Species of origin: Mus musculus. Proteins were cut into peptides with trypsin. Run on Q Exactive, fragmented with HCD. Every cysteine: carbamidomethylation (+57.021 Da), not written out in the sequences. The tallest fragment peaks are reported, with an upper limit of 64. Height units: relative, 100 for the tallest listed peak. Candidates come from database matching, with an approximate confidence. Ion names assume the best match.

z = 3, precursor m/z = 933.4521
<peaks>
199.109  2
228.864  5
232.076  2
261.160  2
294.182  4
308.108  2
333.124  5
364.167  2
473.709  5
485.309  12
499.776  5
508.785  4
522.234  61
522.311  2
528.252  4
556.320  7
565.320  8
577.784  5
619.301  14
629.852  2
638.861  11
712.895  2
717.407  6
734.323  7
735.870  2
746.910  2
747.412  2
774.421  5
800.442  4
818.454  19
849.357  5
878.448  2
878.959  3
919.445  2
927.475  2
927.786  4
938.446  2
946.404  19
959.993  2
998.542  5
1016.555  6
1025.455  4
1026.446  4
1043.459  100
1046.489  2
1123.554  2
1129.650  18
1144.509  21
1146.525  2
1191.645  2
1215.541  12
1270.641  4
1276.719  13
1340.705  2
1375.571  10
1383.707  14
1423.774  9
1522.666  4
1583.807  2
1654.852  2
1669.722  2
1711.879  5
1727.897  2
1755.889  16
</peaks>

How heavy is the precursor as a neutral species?
2797.334 Da [(m/z − 1.00728) × 3].

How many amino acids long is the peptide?
Residues: 24.

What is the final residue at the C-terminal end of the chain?
R, that is, arginine.

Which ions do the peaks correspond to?
internal-TP	199.11
internal-CA	232.08
internal-IF	261.16
internal-FC	308.11
internal-CAT	333.12
y8 2+	473.71
b9-H2O 2+	499.78
b9 2+	508.79
y9 2+	522.23
b10-H2O 2+	556.32
b10 2+	565.32
y5	619.30
b11-H2O 2+	629.85
b11 2+	638.86
b6	717.41
y6	734.32
b7-H2O	800.44
b7	818.45
y7	849.36
b15 2+	878.45
parent-NH3 3+	927.79
y8	946.40
b9-H2O	998.54
b9	1016.56
y9-H2O	1025.46
y9-NH3	1026.45
y9	1043.46
b10	1129.65
y10	1144.51
y20-NH3 2+	1146.53
y11	1215.54
b11	1276.72
y12	1375.57
b12	1423.77
y13	1522.67
b13	1583.81
b14	1654.85
y14	1669.72
a15	1727.90
b15	1755.89

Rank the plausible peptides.
IGRYNLTPTIFFCATPPDDGNLCR
Conf.: 0.99